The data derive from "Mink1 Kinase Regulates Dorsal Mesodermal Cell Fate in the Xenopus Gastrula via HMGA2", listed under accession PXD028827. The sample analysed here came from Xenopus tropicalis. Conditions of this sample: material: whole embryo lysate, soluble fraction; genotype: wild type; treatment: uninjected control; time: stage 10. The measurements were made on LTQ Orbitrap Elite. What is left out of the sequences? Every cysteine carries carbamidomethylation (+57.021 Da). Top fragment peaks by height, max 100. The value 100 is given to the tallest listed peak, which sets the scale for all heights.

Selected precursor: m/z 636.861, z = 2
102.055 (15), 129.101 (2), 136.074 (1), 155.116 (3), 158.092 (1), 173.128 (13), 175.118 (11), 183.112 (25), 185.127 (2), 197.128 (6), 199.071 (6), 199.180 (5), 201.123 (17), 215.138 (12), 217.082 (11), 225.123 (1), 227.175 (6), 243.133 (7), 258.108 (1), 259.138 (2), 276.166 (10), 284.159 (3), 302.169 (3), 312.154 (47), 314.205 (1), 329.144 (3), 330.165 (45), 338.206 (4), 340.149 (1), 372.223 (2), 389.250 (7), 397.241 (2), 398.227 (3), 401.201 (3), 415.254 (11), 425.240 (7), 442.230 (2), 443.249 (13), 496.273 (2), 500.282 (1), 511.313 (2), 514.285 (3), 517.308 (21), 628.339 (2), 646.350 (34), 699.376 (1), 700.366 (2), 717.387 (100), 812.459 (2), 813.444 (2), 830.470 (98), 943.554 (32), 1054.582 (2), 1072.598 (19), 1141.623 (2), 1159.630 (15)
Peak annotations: 717.387: y6; 830.470: y7; 312.154: b3-H2O; 330.165: b3; 646.350: y5; 943.554: y8; 183.112: b2-H2O; 517.308: y4; 1072.598: y9; 201.123: b2; 102.055: immonium E; 1159.630: y10; 443.249: b4; 173.128: a2; 215.138: int. LT; 217.082: int. SQ(deam); 415.254: a4; 175.118: y1; 276.166: y2; 425.240: b4-H2O; 389.250: y3; 243.133: int. Q(deam)I; 199.071: int. SQ(deam)-H2O; 197.128: int. LT-H2O; 227.175: int. IL; 199.180: int. IL-CO; 329.144: int. AEQ; 302.169: a3; 442.230: int. LAEQ; 259.138: y2-NH3; 813.444: y7-NH3; 700.366: y6-NH3; 1054.582: y9-H2O; 185.127: int. LA; 1141.623: y10-H2O; 372.223: y3-NH3; 812.459: y7-H2O; 158.092: y1-NH3; 699.376: y6-H2O; 500.282: y4-NH3; 258.108: int. EQ
Best candidate: LSQ(deam)ILAEQLTR [firm]
Chemical formula: C55H97N15O19
Monoisotopic mass: 1271.7085 Da
Intensity explained: 95%
Cleavages seen: 10 of 10